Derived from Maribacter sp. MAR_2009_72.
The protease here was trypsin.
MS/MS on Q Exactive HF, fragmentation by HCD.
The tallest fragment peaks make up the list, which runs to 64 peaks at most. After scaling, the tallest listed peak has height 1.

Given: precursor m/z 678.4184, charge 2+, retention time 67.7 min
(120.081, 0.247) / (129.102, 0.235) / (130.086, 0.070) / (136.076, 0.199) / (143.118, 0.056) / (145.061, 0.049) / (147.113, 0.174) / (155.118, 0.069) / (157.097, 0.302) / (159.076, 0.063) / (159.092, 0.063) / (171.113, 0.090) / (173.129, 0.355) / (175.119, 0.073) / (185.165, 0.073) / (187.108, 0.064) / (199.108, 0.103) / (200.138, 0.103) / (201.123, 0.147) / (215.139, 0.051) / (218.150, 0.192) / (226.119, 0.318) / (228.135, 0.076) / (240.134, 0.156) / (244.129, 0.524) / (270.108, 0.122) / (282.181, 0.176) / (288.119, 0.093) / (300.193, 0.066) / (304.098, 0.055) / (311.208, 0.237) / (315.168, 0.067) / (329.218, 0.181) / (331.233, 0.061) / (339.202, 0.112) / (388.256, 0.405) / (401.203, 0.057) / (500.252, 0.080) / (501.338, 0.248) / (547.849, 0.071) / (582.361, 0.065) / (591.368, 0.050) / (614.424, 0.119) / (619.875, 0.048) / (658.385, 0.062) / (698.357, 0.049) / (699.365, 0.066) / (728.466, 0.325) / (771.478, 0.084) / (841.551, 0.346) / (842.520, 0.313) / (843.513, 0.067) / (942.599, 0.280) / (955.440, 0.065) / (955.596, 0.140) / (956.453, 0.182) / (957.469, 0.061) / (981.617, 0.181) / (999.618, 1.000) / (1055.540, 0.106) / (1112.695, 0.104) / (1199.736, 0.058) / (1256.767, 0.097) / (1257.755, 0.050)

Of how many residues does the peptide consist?
Number of residues: 14.

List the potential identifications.
VGSLGTLNLLGLAK
Assignment confidence: very strong
Could also be: -

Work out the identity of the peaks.
129.102 = a2, 130.086 = y1-NH3, 143.118 = int. LG-CO, 145.061 = int. GS, 147.113 = y1, 157.097 = b2, 159.076 = int. GT, 171.113 = int. LG, 200.138 = y2-H2O, 201.123 = y2-NH3, 215.139 = int. TL, 218.150 = y2, 226.119 = b3-H2O, 228.135 = int. LN, 244.129 = b3, 315.168 = int. GSLG, 331.233 = y3, 339.202 = b4-H2O, 388.256 = y4, 501.338 = y5, 547.849 = y11-H2O(2+), 591.368 = y12-H2O(2+), 614.424 = y6, 619.875 = y13-H2O(2+), 728.466 = y7, 841.551 = y8, 942.599 = y9, 981.617 = y10-H2O, 999.618 = y10, 1112.695 = y11, 1199.736 = y12, 1256.767 = y13

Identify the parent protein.
UDP-glucuronate decarboxylase (SAMN05192540_1185, A0A1H4L3V8, Maribacter dokdonensis), residues 93 to 106; number of other genes with the same peptide: 2.